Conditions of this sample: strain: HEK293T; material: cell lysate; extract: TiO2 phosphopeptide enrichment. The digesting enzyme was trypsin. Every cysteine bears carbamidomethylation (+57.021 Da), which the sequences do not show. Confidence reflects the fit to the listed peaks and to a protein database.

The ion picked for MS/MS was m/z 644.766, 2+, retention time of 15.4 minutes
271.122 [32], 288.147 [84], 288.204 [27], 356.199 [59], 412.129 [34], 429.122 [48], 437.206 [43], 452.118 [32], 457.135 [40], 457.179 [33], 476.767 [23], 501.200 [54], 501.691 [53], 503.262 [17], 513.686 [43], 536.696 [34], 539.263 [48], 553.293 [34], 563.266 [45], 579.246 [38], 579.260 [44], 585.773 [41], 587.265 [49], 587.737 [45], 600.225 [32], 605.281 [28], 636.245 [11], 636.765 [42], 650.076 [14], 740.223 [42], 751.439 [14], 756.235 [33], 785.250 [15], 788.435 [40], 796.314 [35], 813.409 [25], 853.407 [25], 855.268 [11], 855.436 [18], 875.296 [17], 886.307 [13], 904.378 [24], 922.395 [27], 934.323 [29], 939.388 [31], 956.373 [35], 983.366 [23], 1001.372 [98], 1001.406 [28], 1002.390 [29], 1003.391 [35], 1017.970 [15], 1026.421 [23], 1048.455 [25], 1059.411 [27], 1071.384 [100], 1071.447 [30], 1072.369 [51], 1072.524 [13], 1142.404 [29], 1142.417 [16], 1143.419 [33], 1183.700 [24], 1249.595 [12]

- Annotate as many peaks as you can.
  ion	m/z
b2-NH3	271.122
b2	288.147
int PAY[Phospho]	412.129
y8^2	501.200
b5	553.293
y9^2	579.246
precursor-NH3^2	636.245
b6	796.314
y7-H2O	886.307
y8-H2O	983.366
y8	1001.372
b8	1071.384
b9	1142.417

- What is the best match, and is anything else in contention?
  MRPPAY[Phospho]CDAK (confident, 99%)

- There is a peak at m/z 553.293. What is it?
  The peak at m/z 553.293 comes from b5, that is, the first 5 residues (MRPPA), charge 1+.